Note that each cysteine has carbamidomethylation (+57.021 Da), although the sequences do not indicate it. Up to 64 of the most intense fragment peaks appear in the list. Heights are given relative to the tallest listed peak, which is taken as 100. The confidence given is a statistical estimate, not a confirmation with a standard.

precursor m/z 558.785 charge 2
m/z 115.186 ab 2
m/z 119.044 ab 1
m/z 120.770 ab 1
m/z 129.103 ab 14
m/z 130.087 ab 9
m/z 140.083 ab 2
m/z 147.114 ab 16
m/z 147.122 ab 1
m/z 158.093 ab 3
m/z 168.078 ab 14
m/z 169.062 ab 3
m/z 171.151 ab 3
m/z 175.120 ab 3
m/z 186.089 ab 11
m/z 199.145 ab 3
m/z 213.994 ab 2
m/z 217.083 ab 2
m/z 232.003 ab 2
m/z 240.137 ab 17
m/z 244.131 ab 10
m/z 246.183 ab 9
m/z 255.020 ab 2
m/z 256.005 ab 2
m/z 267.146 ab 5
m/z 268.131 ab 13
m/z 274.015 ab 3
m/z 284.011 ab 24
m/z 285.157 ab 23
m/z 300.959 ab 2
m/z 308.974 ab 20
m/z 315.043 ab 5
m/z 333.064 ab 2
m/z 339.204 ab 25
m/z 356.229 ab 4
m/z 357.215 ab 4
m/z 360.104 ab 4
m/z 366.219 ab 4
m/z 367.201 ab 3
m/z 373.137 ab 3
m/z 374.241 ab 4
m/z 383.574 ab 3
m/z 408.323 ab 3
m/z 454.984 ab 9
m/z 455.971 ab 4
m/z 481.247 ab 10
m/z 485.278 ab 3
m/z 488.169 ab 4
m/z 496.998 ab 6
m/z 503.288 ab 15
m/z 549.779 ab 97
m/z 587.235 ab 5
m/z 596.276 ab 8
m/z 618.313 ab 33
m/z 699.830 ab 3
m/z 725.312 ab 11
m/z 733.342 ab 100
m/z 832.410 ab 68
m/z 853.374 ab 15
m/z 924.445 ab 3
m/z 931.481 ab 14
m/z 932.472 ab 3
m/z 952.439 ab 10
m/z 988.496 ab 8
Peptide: QGVVDDEQVK
Probability correct: 99%
Modifications: none
Molecular formula: C46H77N13O19
Calculated monoisotopic mass: 1115.5459 Da
Intensity explained: 77%
Cleavages seen: 9 of 9
Protein: Protein-arginine deiminase type-3 (PADI3, Q9ULW8)
Location: 515-524
Species: Homo sapiens
Measured neutral mass: 1115.555 Da
Order not shown by the fragments: none
Peaks accounted for:
- y1-18, 129.103
- y1-17, 130.087
- y1, 147.114
- a2, 158.093
- b2-18, 168.078
- b2-17, 169.062
- internal VV-28, 171.151
- b2, 186.089
- internal VV, 199.145
- y2, 246.183
- b3-18, 267.146
- b3-17, 268.131
- b3, 285.157
- y3-18, 356.229
- y3-17, 357.215
- internal DDE, 360.104
- b4-18, 366.219
- b4-17, 367.201
- internal DEQ, 373.137
- y3, 374.241
- b5-18, 481.247
- y4-18, 485.278
- internal DDEQ, 488.169
- y4, 503.288
- prec-18(2+), 549.779
- b6-18, 596.276
- y5, 618.313
- b7-18, 725.312
- y6, 733.342
- y7, 832.410
- b8-18, 853.374
- y8, 931.481
- b9-18, 952.439
- y9, 988.496

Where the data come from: Taxonomy: Homo sapiens. Fragmentation technique: HCD.